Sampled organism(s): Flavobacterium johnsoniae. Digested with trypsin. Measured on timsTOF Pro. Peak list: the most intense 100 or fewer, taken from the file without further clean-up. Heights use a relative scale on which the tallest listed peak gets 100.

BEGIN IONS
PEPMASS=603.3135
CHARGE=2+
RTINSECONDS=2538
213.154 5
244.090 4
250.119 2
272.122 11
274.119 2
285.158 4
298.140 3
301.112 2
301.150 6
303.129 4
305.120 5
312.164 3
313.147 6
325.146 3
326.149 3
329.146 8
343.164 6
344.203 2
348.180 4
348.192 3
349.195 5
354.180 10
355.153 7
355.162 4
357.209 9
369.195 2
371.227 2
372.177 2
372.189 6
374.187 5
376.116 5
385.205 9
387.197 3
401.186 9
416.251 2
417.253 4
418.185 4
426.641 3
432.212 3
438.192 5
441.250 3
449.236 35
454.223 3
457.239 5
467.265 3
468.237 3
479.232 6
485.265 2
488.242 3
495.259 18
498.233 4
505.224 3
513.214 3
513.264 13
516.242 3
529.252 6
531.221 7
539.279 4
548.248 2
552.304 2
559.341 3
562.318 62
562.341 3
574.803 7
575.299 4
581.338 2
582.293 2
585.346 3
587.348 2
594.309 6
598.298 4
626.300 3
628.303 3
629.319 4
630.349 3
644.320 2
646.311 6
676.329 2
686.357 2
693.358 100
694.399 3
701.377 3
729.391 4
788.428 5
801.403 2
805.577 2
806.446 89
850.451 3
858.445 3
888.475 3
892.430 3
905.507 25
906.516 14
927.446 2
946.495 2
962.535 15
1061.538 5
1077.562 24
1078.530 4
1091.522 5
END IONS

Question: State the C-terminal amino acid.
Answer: K = lysine.

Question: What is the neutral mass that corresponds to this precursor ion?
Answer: 1204.612 Da, found by subtracting 1.00728 from the m/z and multiplying the difference by 2.

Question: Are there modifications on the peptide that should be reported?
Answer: Yes, deamidation on N3.

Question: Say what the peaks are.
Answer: b3 at 244.090 | int(N(deam)GV) at 272.122 | b4 at 301.112 | int(TSN) at 303.129 | int(AN(deam)GV) at 343.164 | int(VIM) at 344.203 | y3 at 348.192 | int(N(deam)GVI) at 385.205 | y4-NH3 at 432.212 | y4 at 449.236 | b6-H2O at 495.259 | b6 at 513.264 | y10 2+ at 539.279 | y5 at 562.318 | y11 2+ at 574.803 | prec-H2O 2+ at 594.309 | b7-H2O at 626.300 | y6-NH3 at 676.329 | y6 at 693.358 | y7-H2O at 788.428 | y7 at 806.446 | b9 at 858.445 | y8-NH3 at 888.475 | y8 at 905.507 | y8 M+1 at 906.516 | b10-H2O at 927.446 | y9 at 962.535 | y10 at 1077.562

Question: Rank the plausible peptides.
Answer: GAN(deam)GVIMITSNK
ID confidence: confident
Also possible: none found

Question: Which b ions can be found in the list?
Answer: b3, b4, b6 and b9.

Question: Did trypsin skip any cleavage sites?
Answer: No.